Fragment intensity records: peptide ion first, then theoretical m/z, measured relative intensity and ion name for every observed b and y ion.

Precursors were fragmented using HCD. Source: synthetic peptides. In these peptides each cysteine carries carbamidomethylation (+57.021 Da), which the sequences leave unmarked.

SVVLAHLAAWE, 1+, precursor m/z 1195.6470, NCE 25
286.176 / 30 b3
399.260 / 50 b4
470.297 / 110 b5
607.356 / 490 b6
720.440 / 719 b7
726.357 / 300 y6
791.477 / 669 b8
797.394 / 90 y7
862.515 / 999 b9
910.478 / 70 y8
1009.547 / 50 y9
1048.594 / 500 b10

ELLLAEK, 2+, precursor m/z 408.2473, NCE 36
147.113 / 739 y1
243.134 / 130 b2
276.155 / 460 y2
347.193 / 999 y3
356.218 / 10 b3
460.277 / 609 y4
573.361 / 260 y5
686.445 / 10 y6

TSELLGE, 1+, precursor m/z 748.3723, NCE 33
148.060 / 60 y1
189.087 / 200 b2
205.082 / 100 y2
318.130 / 999 b3
318.166 / 120 y3
431.214 / 599 b4
544.298 / 70 b5

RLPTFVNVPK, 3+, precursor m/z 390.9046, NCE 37
147.113 / 170 y1
244.166 / 999 y2
270.192 / 559 b2
343.234 / 60 y3
457.277 / 90 y4
468.293 / 280 b4
556.345 / 100 y5
615.361 / 140 b5
703.414 / 20 y6
828.473 / 10 b7